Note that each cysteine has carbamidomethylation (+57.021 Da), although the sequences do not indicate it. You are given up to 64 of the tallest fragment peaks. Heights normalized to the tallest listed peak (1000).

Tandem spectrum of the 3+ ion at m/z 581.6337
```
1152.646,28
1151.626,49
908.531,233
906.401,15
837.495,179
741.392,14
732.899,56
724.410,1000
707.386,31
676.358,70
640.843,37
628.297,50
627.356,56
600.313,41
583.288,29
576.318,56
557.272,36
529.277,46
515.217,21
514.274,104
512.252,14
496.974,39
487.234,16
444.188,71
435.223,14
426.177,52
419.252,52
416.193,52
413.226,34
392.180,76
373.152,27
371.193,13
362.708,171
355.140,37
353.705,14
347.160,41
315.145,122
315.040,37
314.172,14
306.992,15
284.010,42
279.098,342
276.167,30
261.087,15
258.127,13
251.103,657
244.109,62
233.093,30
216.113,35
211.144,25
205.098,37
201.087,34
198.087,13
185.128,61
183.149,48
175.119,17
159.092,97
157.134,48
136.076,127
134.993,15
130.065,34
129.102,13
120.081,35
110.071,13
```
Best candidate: N[+0.9840]YLAEGWALPITHTR
Assignment confidence: 99%
Molecular formula: C80H119N21O23; Precursor mass error: +0.3 ppm; Taxon: Homo sapiens; Observed mass: 1741.879 Da; Residues the ladder does not order: N1-Y2, G6-W7
Fragment matches: 175.119 -> y1, 276.167 -> y2, 413.226 -> y3, 514.274 -> y4, 627.356 -> y5, 724.410 -> y6, 362.708 -> y6++, 837.495 -> y7, 419.252 -> y7++, 908.531 -> y8, 1151.626 -> y10, 576.318 -> y10++, 640.843 -> y11++, 676.358 -> y12++, 732.899 -> y13++, 279.098 -> b2, 392.180 -> b3, 906.401 -> b8, 707.386 -> y6-NH3, 353.705 -> y6-H2O++, 261.087 -> b2-H2O, 251.103 -> a2, 157.134 -> internal LA-CO, 183.149 -> internal LP-CO, 185.128 -> internal LA, 201.087 -> internal AE, 211.144 -> internal LP, 216.113 -> internal GW-CO, 244.109 -> internal GW, 314.172 -> internal LAE, 315.145 -> internal GWA, 355.140 -> internal EGW-H2O, 371.193 -> internal LAEG, 373.152 -> internal EGW, 444.188 -> internal AEGW, 110.071 -> imm H, 136.076 -> imm Y, 159.092 -> imm W

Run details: Taxon: Homo sapiens. The digesting enzyme was trypsin. Fragmented using HCD.